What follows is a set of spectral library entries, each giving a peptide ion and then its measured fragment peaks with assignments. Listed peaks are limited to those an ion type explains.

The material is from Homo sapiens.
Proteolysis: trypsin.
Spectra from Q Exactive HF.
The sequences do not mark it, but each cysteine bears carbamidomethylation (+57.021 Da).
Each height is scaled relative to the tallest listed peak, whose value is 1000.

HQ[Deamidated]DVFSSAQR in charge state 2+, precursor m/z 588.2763
110.0716|1000 (imm H)
120.0813|32 (imm F)
158.0929|57 (y1-NH3)
175.1194|218 (y1)
239.1147|143 (a2)
249.0985|101 (b2-H2O)
267.1091|182 (b2)
286.1519|40 (y2-NH3)
364.1247|51 (b3-H2O)
382.1370|76 (b3)
481.2046|93 (b4)
548.2792|80 (y5)
695.3483|159 (y6)
794.4179|189 (y7)
892.4192|34 (y8-NH3)
909.4457|454 (y8)
1020.4840|44 (y9-H2O)
1038.4902|346 (y9)
P(correct): 0.99

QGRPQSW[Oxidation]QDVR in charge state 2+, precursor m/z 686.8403
112.0873|43 (imm R-NH3)
157.1089|14 (y1-H2O)
158.0928|53 (a2)
168.0777|11 (b2-H2O)
169.0616|12 (b2-NH3)
175.1194|249 (y1)
186.0887|17 (b2)
188.1038|17 (int. QS-CO)
216.0993|18 (int. QS)
226.1202|33 (int. PQ)
257.1620|42 (y2-NH3)
274.1882|1000 (y2)
314.1939|15 (a3)
324.1786|11 (b3-H2O)
325.1624|33 (b3-NH3)
342.1893|99 (b3)
371.1978|11 (y3-H2O)
389.2147|13 (y3)
516.2504|14 (y8²⁺)
517.2728|15 (y4)
541.2432|22 (b9-H2O²⁺)
550.2587|24 (b9²⁺)
567.2995|14 (b5)
585.7872|12 (y9-NH3²⁺)
626.3414|22 (a6)
636.3275|14 (b6-H2O)
637.3112|16 (b6-NH3)
654.3311|31 (b6)
677.8375|117 (precursor-H2O²⁺)
678.3360|230 (precursor-NH3²⁺)
701.3393|21 (y5-H2O)
719.3472|19 (y5)
758.3079|31 (int. PQSW[Oxidation]QD)
806.3833|46 (y6)
856.4116|18 (b7)
934.4379|11 (y7)
956.4709|12 (a8)
984.4691|21 (b8)
1013.4937|19 (y8-H2O)
1014.4734|15 (y8-NH3)
1031.4952|163 (y8)
1081.4865|56 (b9-H2O)
1082.4740|68 (b9-NH3)
1099.4950|629 (b9)
1198.5594|26 (b10)
1227.5815|14 (y10-NH3)
P(correct): 0.90

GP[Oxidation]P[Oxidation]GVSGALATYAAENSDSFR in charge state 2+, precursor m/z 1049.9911
120.0812|265 (imm F)
136.0760|108 (imm Y)
143.0820|787 (a2)
171.0771|631 (b2)
175.1195|364 (y1)
185.1301|79 (int. AL)
187.1091|88 (int. VS)
242.1520|119 (int. GAL)
244.1320|80 (int. GVS)
266.1145|92 (b3-H2O)
284.1253|223 (b3)
301.1530|135 (int. GVSG)
315.1679|150 (int. VSGA)
341.1461|292 (b4)
383.1931|246 (int. P[Oxidation]P[Oxidation]GV)
409.2208|320 (y3)
412.2210|430 (a5)
440.2157|434 (b5)
470.2279|76 (int. P[Oxidation]P[Oxidation]GVS)
509.2354|88 (b6-H2O)
527.2484|146 (b6)
584.2726|83 (b7)
611.2793|90 (y5)
637.3009|133 (b8-H2O)
655.3089|214 (b8)
725.3243|187 (y6)
740.3963|104 (a9)
750.3883|85 (b9-H2O)
768.3929|204 (b9)
839.4341|117 (b10)
854.3618|168 (y7)
925.4036|321 (y8)
996.4429|447 (y9)
1021.4840|393 (y20²⁺)
1159.4974|434 (y10)
1260.5543|795 (y11)
1331.5939|974 (y12)
1444.6759|586 (y13)
1515.7151|220 (y14)
1572.7341|559 (y15)
1641.7588|77 (y16-H2O)
1642.7467|92 (y16-NH3)
1659.7721|1000 (y16)
1758.8306|80 (y17)
1815.8564|151 (y18)
1928.9062|442 (y19)
P(correct): 0.90

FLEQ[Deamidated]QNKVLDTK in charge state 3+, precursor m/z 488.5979
116.0710|17 (y2-NH3²⁺)
120.0812|1000 (imm F)
129.1027|274 (y1-H2O)
130.0869|84 (y1-NH3)
147.1134|171 (y1)
215.1393|55 (int. LE-CO)
230.1503|52 (y2-H2O)
231.0987|35 (int. EQ[Deamidated]-CO)
233.1658|254 (a2)
241.0816|33 (int. EQ[Deamidated]-H2O)
243.1373|55 (int. LE)
248.1614|326 (y2)
259.0936|19 (int. EQ[Deamidated])
261.1610|53 (b2)
363.1891|55 (y3)
464.2650|17 (y8-H2O²⁺)
464.7638|20 (y8-NH3²⁺)
476.2754|59 (y4)
528.7923|17 (y9-H2O²⁺)
537.7970|16 (y9²⁺)
575.3459|50 (y5)
593.3163|33 (y10-H2O²⁺)
593.8092|35 (y10-NH3²⁺)
602.3214|66 (y10²⁺)
658.8605|32 (y11²⁺)
703.4318|23 (y6)
817.4814|40 (y7)
928.5096|19 (y8-NH3)
945.5410|21 (y8)
1074.5769|17 (y9)
P(correct): 0.90
Alternative assignments: FLEQQ[Deamidated]NKVLDTK 0.05